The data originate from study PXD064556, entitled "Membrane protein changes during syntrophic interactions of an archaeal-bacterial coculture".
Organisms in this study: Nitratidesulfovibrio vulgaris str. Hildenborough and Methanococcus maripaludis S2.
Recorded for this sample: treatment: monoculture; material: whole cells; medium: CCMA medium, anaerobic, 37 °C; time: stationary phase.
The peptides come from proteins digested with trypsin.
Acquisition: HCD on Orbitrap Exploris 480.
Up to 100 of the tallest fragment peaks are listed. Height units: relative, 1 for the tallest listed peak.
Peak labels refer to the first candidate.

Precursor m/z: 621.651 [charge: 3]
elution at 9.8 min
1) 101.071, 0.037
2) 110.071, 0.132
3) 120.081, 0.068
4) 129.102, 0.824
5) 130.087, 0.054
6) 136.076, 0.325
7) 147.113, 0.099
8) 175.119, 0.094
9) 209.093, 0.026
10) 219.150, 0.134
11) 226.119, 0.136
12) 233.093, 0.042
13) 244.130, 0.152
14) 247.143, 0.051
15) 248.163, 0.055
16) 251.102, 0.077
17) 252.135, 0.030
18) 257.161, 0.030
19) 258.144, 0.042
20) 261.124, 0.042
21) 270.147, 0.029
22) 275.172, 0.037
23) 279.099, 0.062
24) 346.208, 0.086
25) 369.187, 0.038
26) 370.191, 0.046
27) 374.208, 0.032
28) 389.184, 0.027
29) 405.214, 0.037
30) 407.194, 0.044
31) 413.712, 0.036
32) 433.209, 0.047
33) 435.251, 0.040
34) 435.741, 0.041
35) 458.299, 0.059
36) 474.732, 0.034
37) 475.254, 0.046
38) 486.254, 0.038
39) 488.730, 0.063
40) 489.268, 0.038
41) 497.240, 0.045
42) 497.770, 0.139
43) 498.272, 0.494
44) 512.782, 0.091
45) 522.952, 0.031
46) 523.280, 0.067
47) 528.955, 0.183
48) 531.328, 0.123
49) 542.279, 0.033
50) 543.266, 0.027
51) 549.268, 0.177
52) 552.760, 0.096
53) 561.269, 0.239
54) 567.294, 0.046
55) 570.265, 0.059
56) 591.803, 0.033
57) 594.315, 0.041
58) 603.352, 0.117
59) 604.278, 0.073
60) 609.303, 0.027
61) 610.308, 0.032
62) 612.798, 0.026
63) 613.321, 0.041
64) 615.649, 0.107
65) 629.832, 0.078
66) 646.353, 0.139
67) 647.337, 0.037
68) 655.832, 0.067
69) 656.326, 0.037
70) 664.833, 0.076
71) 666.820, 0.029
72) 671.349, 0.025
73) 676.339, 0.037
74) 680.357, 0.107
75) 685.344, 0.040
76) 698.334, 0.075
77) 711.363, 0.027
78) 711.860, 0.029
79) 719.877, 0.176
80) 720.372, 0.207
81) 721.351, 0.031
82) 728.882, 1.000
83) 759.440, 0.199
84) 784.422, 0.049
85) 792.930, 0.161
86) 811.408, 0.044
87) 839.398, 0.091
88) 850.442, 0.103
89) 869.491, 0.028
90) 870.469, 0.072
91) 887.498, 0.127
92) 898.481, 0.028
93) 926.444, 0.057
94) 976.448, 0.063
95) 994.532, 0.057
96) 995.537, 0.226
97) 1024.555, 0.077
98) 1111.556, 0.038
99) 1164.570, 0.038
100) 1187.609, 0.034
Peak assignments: 101.071 [imm(Q)] | 110.071 [imm(H)] | 129.102 [y1-H2O+] | 130.087 [y1-NH3+] | 136.076 [imm(Y)] | 147.113 [y1+] | 244.130 [internal DK] | 251.102 [a2+] | 252.135 [internal PTA-H2O] | 257.161 [y2-H2O+] | 258.144 [y2-NH3+] | 270.147 [internal PTA] | 275.172 [y2+] | 279.099 [b2+] | 346.208 [y3+] | 389.184 [b3-H2O+] | 407.194 [b3+] | 433.209 [internal PTAY] | 435.251 [y8-H2O++] | 435.741 [y8-NH3++] | 486.254 [y13+++] | 488.730 [b8++] | 512.782 [y9++] | 528.955 [y14+++] | 531.328 [y5+] | 552.760 [b9++] | 570.265 [internal PTAYH] | 594.315 [y10++] | 609.303 [b10++] | 615.649 [parent-H2O+++] | 629.832 [y11++] | 646.353 [y6+] | 666.820 [b11++] | 671.349 [y12-H2O++] | 676.339 [b6+] | 680.357 [y12++] | 719.877 [y13-H2O++] | 720.372 [y13-NH3++] | 728.882 [y13++] | 759.440 [y7+] | 784.422 [y14-NH3++] | 792.930 [y14++] | 839.398 [b7+] | 850.442 [y15++] | 869.491 [y8-H2O+] | 870.469 [y8-NH3+] | 887.498 [y8+] | 976.448 [b8+] | 1024.555 [y9+] | 1187.609 [y10+]
ID: YDKPTAYHQLDGKAQK
Estimated probability: 99%
PTMs: none; Backbone bonds with an ion: 14 of 15; Protein match: DNA-directed RNA polymerase subunit Rpo1N (rpoA1, Q6LXI8); Location: 161-176; Protein's organism: Methanococcus maripaludis; Precursor neutral mass: 1861.931 Da; Order taken from the database: G12-K13